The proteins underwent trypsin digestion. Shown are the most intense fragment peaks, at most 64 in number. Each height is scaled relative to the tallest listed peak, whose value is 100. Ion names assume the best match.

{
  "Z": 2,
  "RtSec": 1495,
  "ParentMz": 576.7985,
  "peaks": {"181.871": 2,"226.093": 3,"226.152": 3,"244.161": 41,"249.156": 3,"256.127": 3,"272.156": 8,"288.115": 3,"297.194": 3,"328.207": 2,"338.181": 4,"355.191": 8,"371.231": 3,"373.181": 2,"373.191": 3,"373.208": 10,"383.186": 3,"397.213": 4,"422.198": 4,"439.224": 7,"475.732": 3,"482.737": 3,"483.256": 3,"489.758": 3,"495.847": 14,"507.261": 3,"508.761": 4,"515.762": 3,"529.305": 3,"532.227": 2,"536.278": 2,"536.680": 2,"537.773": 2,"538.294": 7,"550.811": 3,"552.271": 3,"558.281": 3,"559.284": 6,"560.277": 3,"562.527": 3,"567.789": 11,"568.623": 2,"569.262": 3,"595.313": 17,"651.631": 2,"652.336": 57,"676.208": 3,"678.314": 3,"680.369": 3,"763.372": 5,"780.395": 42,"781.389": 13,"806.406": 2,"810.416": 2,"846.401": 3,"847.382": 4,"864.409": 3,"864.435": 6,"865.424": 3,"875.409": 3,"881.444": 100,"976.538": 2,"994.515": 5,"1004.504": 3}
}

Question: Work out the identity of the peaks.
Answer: y2 +YR 338.181, y3 +T 439.224, y4 +V 538.294, y5 +G 595.313, y6 +G 652.336, y7 +Q 780.395, y8 +T 881.444, y9 +L 994.515, b2 +[Carbamidomethyl]-TL 272.156, b3 +T 373.208, b5 +QG 558.281, y3-NH3 422.198, y7-NH3 763.372, y8-NH3 864.409, y9-H2O 976.538, b3-H2O 355.191, b4-H2O 483.256, a2 244.161, prec-H2O²⁺ 567.789

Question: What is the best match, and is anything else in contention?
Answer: [Carbamidomethyl]-TLTQGGVTYR (fairly confident, 85%)

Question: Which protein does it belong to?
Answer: Four and a half LIM domains protein 3 (FHL3, Q13643), residues 168 to 177.

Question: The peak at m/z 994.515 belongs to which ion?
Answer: The peak at m/z 994.515 is y9: the last 9 residues (LTQGGVTYR), charge 1+.

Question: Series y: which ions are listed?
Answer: y2, y3, y4, y5, y6, y7, y8 and y9.